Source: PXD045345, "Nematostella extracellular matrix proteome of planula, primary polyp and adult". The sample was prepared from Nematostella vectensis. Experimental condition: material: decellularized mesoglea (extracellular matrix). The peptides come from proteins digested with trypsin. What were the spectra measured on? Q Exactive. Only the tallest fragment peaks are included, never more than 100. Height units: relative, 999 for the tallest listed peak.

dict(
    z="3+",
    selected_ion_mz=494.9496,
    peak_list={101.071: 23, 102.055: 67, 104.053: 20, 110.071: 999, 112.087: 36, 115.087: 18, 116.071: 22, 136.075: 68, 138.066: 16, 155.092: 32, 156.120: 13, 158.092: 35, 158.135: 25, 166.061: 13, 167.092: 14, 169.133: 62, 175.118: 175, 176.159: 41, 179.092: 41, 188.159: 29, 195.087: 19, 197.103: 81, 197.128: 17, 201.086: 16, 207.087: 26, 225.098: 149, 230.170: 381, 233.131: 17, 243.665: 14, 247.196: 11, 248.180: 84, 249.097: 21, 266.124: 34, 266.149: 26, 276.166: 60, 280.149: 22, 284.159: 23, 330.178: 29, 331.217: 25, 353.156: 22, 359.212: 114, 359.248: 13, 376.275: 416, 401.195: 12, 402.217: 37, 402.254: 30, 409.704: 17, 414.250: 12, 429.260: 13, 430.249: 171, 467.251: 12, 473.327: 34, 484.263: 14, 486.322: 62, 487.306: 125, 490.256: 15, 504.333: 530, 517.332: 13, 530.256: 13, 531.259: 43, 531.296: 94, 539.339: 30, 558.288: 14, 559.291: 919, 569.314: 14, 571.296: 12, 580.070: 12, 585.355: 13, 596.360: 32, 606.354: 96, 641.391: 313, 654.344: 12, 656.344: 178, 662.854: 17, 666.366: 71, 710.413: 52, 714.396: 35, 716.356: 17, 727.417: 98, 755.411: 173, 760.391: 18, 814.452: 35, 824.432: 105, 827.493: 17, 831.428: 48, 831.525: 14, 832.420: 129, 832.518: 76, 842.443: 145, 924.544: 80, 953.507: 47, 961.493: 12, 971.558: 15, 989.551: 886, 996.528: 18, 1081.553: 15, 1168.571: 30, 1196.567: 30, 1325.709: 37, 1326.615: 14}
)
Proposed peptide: [TMT6plex]-EAEPVSHQK[TMT6plex] (confidence 99%)
PTMs: a TMT 6/10/11-plex tag on the N-terminus and a TMT 6/10/11-plex tag on K9 | Observed mass: 1481.827 Da | Order taken from the database: none
Ion assignments: y1 376.28 | y2 504.33 | y3 641.39 | y5 827.49 | y5(2+) 414.25 | y6 924.54 | b1 359.21 | b2 430.25 | b3 559.29 | b4 656.34 | b5 755.41 | b6 842.44 | b7(2+) 490.26 | y1-NH3 359.25 | y2-H2O 486.32 | y2-NH3 487.31 | y4-H2O 710.41 | b6-H2O 824.43 | b7-H2O 961.49 | a1 331.22 | a2 402.25 | a3 531.30 | a5 727.42 | a6 814.45 | int. PV-CO 169.13 | int. SH-CO 197.10 | int. PV 197.13 | int. AE 201.09 | int. SH-H2O 207.09 | int. SH 225.10 | int. HQ 266.12 | int. PVS-H2O 266.15 | int. PVS 284.16 | int. SHQ 353.16 | immonium Q 101.07 | immonium E 102.06 | immonium H 110.07 | intact tag 230.17